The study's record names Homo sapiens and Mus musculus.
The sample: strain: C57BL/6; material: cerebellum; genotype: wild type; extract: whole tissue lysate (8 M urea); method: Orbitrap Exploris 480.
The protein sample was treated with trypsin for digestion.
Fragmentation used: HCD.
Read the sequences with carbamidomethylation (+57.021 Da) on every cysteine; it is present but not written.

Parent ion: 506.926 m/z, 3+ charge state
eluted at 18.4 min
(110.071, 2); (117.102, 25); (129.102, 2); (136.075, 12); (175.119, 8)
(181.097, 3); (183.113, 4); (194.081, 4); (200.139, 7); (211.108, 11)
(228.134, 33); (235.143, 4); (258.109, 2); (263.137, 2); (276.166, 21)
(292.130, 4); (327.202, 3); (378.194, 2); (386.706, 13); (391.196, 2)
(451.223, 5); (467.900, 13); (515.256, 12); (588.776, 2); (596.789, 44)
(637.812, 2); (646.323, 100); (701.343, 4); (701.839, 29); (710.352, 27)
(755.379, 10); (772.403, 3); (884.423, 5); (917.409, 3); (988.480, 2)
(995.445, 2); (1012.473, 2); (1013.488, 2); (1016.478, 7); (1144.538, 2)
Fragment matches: 136.075 imm(Y) | 175.119 y1 | 200.139 a2 | 211.108 b2-NH3 | 228.134 b2 | 235.143 int VY-CO | 258.109 int QE | 263.137 int VY | 276.166 y2 | 292.130 int YQ | 327.202 b3 | 378.194 y6-NH3 2+ | 386.706 y6 2+ | 391.196 int QVY | 451.223 y7 2+ | 515.256 y8 2+ | 596.789 y9 2+ | 637.812 y10-NH3 2+ | 646.323 y10 2+ | 701.343 y11-H2O 2+ | 701.839 y11-NH3 2+ | 710.352 y11 2+ | 755.379 y6-NH3 | 772.403 y6 | 884.423 y7-NH3 | 1012.473 y8-NH3
Candidate sequences:
1) VQVYQEPNRETR: very high, 99%
Calculated monoisotopic mass: 1517.7587 Da; Explained intensity: 84%; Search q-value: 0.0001